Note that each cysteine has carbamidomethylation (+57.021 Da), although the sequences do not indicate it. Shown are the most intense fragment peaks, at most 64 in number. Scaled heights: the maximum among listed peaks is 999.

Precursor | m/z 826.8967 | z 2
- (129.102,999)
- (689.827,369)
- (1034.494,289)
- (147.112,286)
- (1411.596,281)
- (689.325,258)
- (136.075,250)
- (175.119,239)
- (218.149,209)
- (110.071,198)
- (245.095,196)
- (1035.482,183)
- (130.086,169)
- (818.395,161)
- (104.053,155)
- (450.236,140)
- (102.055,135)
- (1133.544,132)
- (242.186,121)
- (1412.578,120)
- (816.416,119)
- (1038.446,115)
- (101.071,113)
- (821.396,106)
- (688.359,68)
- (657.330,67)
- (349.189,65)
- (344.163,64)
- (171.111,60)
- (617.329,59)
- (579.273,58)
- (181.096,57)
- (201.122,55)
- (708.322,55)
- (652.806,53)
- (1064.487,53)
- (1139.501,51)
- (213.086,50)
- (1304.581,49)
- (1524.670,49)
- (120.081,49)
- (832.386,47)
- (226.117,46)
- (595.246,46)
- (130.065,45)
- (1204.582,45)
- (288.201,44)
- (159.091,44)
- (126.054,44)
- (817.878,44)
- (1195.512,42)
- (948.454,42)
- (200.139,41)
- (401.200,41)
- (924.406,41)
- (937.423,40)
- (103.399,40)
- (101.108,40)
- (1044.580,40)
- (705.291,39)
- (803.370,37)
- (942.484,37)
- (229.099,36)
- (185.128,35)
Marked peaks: 147.11: y1; 218.15: y2; 349.19: y3; 450.24: y4; 579.27: y5; 708.32: y6; 821.40: y7; 1064.49: y9; 1195.51: y10; 1411.60: y12; 1524.67: y13; 242.19: b2; 832.39: b7; 1304.58: b11; 652.81: b11++; 129.10: y1-H2O; 130.09: y1-NH3; 200.14: y2-H2O; 201.12: y2-NH3; 101.11: a1; 817.88: parent-H2O++; 818.40: parent-NH3++; 101.07: immonium Q; 102.06: immonium E; 104.05: immonium M
Matches:
1. KLSEMQDLEETMAK 99%
Monoisotopic mass: 1651.7797 Da | Intensity explained: 49% | Bonds covered: 11 of 13 | Protein: Centrosomal protein of 135 kDa (CEP135, Q66GS9) | Observed mass: 1651.779 Da | Stretches of unproven order: S3-E4, Q6-D7

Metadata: The sample material stems from Homo sapiens. Conditions of this sample: material: ejaculated spermatozoa. Protein digestion was performed with trypsin. Acquired with HCD fragmentation.